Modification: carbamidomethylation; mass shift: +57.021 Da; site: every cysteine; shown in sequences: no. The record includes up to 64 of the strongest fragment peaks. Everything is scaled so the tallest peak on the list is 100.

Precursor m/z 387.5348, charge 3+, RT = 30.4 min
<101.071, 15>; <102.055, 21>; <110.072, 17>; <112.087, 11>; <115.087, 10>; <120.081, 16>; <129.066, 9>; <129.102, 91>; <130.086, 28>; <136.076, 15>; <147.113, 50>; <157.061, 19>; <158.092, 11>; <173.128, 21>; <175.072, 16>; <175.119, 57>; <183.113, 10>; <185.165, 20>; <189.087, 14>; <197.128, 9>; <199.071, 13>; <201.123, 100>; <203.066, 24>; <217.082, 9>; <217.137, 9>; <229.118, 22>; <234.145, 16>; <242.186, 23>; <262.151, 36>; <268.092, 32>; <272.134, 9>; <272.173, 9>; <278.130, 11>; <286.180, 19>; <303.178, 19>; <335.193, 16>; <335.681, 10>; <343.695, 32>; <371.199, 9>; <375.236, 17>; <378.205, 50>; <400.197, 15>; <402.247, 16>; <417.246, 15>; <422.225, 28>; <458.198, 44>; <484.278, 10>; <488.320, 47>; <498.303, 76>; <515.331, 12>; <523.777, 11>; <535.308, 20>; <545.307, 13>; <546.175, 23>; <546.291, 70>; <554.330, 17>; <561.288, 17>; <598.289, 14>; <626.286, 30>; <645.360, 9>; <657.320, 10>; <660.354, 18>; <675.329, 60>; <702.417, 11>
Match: DRGEPALSTSK, firm, 99%
Formula: C47H81N15O19
Precursor mass error: -0.6 ppm
Bonds covered: 8 of 10
Protein: MKIAA1400 protein (Pcdh10, Q80TE2)
Residues: 495-505
Protein's organism: Mus musculus
Peak annotations:
102.055  imm E
112.087  imm R-NH3
129.102  y1-H2O
130.086  y1-NH3
147.113  y1
234.145  y2
272.134  b2
278.130  b5++
335.193  y3
422.225  y4
458.198  b4
535.308  y5
626.286  b6

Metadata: Sample species: Mus musculus. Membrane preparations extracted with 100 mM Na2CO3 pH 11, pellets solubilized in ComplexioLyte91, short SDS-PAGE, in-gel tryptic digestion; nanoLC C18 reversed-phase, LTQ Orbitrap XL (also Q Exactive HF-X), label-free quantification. Recorded for this sample: genotype: wild type; material: forebrain; extract: integral membrane fraction (carbonate-extracted); time: adult. Digestion protease: trypsin.